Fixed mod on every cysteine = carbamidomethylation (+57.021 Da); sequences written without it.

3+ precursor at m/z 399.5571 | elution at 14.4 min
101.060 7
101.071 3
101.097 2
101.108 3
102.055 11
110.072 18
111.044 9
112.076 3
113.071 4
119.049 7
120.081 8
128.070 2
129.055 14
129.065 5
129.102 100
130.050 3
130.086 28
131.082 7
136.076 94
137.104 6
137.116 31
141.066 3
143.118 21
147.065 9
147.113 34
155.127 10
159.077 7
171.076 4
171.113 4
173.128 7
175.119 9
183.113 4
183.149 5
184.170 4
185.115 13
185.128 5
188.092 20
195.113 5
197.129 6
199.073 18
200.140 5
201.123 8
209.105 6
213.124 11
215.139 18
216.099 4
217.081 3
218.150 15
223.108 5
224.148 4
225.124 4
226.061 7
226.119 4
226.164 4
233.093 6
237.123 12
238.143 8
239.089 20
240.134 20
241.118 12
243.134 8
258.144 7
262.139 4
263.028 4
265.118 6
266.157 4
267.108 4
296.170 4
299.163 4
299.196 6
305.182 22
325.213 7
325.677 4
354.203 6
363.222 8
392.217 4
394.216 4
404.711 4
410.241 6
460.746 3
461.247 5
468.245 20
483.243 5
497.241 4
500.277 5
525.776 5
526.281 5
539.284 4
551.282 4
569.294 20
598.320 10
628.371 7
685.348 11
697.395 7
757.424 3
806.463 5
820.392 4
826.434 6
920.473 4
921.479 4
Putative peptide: KELEKTYSAK [high, 99%]
Error: +3.9 ppm; Share of listed intensity explained: 46%; Protein: Prelamin-A/C (LMNA, P02545); Protein positions: 261-270; Neutral mass: 1195.649 Da
Labelled peaks: 101.108 -> a1; 102.055 -> imm. E; 129.102 -> y1-H2O; 130.086 -> y1-NH3; 136.076 -> imm. Y; 147.113 -> y1; 200.140 -> y2-H2O; 201.123 -> y2-NH3; 218.150 -> y2; 240.134 -> b2-H2O; 241.118 -> b2-NH3; 258.144 -> b2; 305.182 -> y3; 354.203 -> b3-NH3; 404.711 -> y7-H2O 2+; 468.245 -> y4; 483.243 -> b4-NH3; 500.277 -> b4; 525.776 -> b9 2+; 526.281 -> b9 2+ iso1; 551.282 -> y5-H2O; 569.294 -> y5; 628.371 -> b5; 697.395 -> y6; 826.434 -> y7

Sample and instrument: Source species: Homo sapiens. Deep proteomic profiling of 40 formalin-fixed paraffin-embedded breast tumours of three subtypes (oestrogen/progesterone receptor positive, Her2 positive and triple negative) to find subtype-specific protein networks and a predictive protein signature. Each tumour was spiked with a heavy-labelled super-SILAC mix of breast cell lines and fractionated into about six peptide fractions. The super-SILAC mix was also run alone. Experimental condition: material: breast tumour tissue (FFPE) spiked with super-SILAC mix. Proteolytic enzyme: trypsin. Fragmented using HCD.